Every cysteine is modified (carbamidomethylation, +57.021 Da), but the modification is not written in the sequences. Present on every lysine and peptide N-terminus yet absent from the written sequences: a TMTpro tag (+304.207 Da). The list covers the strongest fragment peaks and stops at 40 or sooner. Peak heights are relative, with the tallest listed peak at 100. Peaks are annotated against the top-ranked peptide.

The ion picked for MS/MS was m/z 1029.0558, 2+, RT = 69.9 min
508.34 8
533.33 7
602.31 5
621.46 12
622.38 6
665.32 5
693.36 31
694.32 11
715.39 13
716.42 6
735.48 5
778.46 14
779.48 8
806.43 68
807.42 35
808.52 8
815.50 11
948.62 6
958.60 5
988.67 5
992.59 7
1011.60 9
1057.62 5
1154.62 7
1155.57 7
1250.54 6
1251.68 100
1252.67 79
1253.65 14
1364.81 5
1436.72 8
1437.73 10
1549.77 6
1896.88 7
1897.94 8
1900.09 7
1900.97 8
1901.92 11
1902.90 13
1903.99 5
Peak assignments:
| m/z | ion |
|---|---|
| 508.34 | y(2) |
| 533.33 | b(2) |
| 621.46 | y(3) |
| 622.38 | y(3) isotope |
| 665.32 | a(3) |
| 693.36 | b(3) |
| 694.32 | b(3) isotope |
| 778.46 | a(4) |
| 806.43 | b(4) |
| 1057.62 | y(7) |
| 1154.62 | y(8) |
| 1250.54 | b(8) |
| 1251.68 | y(9) |
| 1252.67 | y(9) isotope |
| 1364.81 | y(10) |
| 1436.72 | b(10) |
| 1549.77 | b(11) |
Matches:
1. PMCIPPSYADLGK, 0.99
Modifications: only the fixed ones
Matched intensity: 64%
Bond coverage: 8 of 12
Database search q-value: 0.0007
Protein match: Non-selective voltage-gated ion channel VDAC2 (VDAC2, P45880)
Organism: Homo sapiens
Measured neutral mass: 2056.097 Da
Stretches of unproven order: P1-M2, S7-Y8, A9-D10, G12-K13

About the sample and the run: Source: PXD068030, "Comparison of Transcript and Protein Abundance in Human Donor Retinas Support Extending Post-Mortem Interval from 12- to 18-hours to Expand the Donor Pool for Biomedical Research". The biological source of the sample is Homo sapiens. Experimental condition: material: retina (macular punch inferior to fovea); mixed in multiplex: post-mortem interval 12 h and 18 h, 7 donors; fraction: high pH fraction 32% acetonitrile. The enzyme used for digestion was trypsin. Run on Orbitrap Eclipse, fragmented with CID. Fragment m/z values are accurate only to about 0.5.